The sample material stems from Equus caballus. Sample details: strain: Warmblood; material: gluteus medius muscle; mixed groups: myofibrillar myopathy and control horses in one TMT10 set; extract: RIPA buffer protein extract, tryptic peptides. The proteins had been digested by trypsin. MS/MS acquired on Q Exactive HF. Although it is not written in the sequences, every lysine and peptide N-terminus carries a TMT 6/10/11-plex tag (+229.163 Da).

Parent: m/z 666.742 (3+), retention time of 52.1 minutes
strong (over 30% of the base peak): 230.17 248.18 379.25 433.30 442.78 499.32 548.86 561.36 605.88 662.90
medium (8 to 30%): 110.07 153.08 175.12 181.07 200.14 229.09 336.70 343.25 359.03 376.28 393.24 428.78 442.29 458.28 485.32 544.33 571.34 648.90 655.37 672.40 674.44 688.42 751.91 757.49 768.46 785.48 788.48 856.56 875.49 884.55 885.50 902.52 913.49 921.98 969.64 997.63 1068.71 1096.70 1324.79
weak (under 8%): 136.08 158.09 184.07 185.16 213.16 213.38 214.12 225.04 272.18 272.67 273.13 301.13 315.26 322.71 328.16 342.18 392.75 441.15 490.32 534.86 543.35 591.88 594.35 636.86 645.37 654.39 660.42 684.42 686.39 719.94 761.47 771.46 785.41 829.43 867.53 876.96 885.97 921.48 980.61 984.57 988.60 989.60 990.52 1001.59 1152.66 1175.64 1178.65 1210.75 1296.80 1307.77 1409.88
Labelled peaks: 376.28 = y1 +K; 433.30 = y2 +G; 561.36 = y3 +Q; 674.44 = y4 +I; 788.48 = y5 +N; 902.52 = y6 +N; 1001.59 = y7 +V; 672.40 = b4; 336.70 = b4^2; 785.48 = b5 +I; 393.24 = b5^2; 884.55 = b6 +V; 442.78 = b6^2; 997.63 = b7 +L; 499.32 = b7^2; 1096.70 = b8 +V; 548.86 = b8^2; 1210.75 = b9 +N; 605.88 = b9^2; 1324.79 = b10 +N; 662.90 = b10^2; 543.35 = y3-H2O; 771.46 = y5-NH3; 885.50 = y6-NH3; 984.57 = y7-NH3; 654.39 = b4-H2O; 655.37 = b4-NH3; 768.46 = b5-NH3; 867.53 = b6-NH3; 980.61 = b7-NH3; 490.32 = b7-H2O^2; 1307.77 = b10-NH3; 757.49 = a5; 856.56 = a6; 969.64 = a7; 1068.71 = a8; 1296.80 = a10; 185.16 = internal IV-CO; 213.16 = internal IV; 214.12 = internal VN; 229.09 = internal NN; 328.16 = internal VNN; 342.18 = internal NNI; 230.17 = cleaved tag
Possible sequences:
* RTGQIVLVNNIQGK, near certain
PTMs: only the fixed ones | Formula: C82[13C]8H158N24[15N]2O24 | Calculated mass: 1997.2151 Da | Bond coverage: 10 of 13 | Protein match: Dehydrogenase/reductase SDR family member 7C (DHRS7C, F7AS64) | Residues: 170-183 | Measured neutral mass: 1997.204 Da | Order taken from the database: R1-Q4